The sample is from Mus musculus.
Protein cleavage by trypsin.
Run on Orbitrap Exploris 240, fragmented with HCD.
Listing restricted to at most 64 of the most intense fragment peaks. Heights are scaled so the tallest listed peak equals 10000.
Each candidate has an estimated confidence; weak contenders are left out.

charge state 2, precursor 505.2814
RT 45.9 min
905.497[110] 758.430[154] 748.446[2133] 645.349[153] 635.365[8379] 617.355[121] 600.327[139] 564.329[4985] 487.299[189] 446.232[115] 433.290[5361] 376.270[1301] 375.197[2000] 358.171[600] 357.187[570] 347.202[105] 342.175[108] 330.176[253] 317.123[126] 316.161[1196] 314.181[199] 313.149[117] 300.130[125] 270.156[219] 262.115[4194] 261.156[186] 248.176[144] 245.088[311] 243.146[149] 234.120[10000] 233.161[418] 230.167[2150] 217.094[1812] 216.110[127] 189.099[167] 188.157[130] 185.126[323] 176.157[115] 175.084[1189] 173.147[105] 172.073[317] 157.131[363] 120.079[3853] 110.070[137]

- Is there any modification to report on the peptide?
  The answer is yes: a TMT 6/10/11-plex tag on K7.

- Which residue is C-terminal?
  Residue: lysine (K).

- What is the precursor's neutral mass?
  1008.548 Da, from (m/z − 1.00728) × 2.

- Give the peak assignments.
  376.270 y1, 433.290 y2, 564.329 y3, 635.365 y4, 748.446 y5, 262.115 b2, 375.197 b3, 446.232 b4, 617.355 y4-H2O, 245.088 b2-NH3, 357.187 b3-H2O, 358.171 b3-NH3, 234.120 a2, 347.202 a3, 157.131 internal IA-CO, 185.126 internal IA, 233.161 internal FI-CO, 261.156 internal FI, 120.079 imm(F), 230.167 tag ion

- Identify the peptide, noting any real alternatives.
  {"NFIAMGK[TMT6plex]": "99%"}

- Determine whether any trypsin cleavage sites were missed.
  Count: 0.

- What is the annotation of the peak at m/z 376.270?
  Peak at m/z 376.270, assigned y1: the last residue (K), charge 1+.